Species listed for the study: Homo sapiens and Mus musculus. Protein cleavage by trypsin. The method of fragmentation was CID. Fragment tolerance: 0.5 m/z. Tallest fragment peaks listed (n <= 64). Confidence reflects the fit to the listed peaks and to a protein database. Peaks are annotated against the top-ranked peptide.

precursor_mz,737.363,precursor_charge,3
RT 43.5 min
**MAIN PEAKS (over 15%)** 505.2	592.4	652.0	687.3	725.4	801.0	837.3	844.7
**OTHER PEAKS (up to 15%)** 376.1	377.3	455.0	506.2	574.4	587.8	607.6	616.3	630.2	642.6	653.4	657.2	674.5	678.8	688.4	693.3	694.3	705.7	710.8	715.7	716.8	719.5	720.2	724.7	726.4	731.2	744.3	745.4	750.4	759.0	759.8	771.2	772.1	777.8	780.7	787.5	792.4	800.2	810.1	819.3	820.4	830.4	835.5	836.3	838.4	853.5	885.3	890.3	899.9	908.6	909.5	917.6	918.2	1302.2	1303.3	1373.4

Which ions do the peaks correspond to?
376.1 (y1), 505.2 (y2), 592.4 (y3), 693.3 (y4), 837.3 (y6), 908.6 (y7), 657.2 (b5), 616.3 (b10²⁺), 652.0 (b11²⁺), 687.3 (b12²⁺), 715.7 (b13²⁺), 819.3 (y6-H2O), 890.3 (y7-H2O), 750.4 (b14-H2O²⁺), 801.0 (b15-H2O²⁺), 844.7 (b16-H2O²⁺), 377.3 (y1 M+1), 506.2 (y2 M+1), 694.3 (y4 M+1), 820.4 (y6-H2O M+1), 838.4 (y6 M+1), 909.5 (y7 M+1)

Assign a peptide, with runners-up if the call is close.
* [TMT6plex]-ADAGLNNC[Carbamidomethyl]EGAAGSTSEK[TMT6plex]	99%

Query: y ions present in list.
y1, y2, y3, y4, y6 and y7.

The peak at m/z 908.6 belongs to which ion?
It is y7 at m/z 908.6: the last 7 residues (AGSTSEK), charge 1+.

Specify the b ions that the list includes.
b5, b10, b11, b12 and b13.